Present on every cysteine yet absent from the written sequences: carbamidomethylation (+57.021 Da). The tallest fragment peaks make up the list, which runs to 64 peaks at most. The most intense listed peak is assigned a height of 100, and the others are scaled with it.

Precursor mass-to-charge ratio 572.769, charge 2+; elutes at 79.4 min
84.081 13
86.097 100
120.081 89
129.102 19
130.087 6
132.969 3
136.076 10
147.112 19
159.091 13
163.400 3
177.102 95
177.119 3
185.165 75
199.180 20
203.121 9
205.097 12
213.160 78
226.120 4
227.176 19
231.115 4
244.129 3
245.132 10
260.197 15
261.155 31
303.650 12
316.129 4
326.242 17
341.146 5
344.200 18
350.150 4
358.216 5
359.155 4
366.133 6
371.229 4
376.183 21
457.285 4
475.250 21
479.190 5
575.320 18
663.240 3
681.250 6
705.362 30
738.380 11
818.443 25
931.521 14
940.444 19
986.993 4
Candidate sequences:
  GFSDYWEIK (secure)
PTMs: none
Elemental formula: C55H73N11O16
Monoisotopic mass: 1143.5237 Da
Cleavages seen: 5 of 8
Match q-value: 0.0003
Protein: 4-alpha-glucanotransferase (malQ, A0AAX1K2T7)
Protein positions: 300-308
Taxon: Streptococcus mutans
Order not fixed by the main ion series: G1-F2, S3-D4, W6-E7
Interpreted peaks:
84.081: Imm-K-NH3
86.097: Imm-L/I
120.081: Imm-F
129.102: y1-H2O
130.087: y1-NH3
136.076: Imm-Y
147.112: y1
159.091: Imm-W
177.102: a2
205.097: b2
260.197: y2
316.129: int WE
350.150: int YW
366.133: int SDY
371.229: y3-H2O
479.190: int YWE
575.320: y4
738.380: y5
940.444: y7
Likely also present: VLILMVVDNK/2 at m/z 572.34, with b2 213.160, y2 261.155, b3 326.242, y3 376.183, y4 475.250, y6 705.362, y7 818.443

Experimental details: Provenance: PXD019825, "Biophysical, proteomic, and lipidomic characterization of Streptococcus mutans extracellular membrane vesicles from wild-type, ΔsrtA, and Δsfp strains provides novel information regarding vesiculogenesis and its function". Species of origin: Streptococcus mutans serotype C. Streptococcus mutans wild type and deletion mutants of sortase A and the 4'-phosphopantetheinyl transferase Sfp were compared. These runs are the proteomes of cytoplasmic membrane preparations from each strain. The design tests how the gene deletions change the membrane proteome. Conditions of this sample: material: cytoplasmic membrane; medium: Terleckyj defined medium; genotype: sfp deletion. Enzyme used for proteolysis: trypsin. The experiment used Q Exactive HF as its mass spectrometer.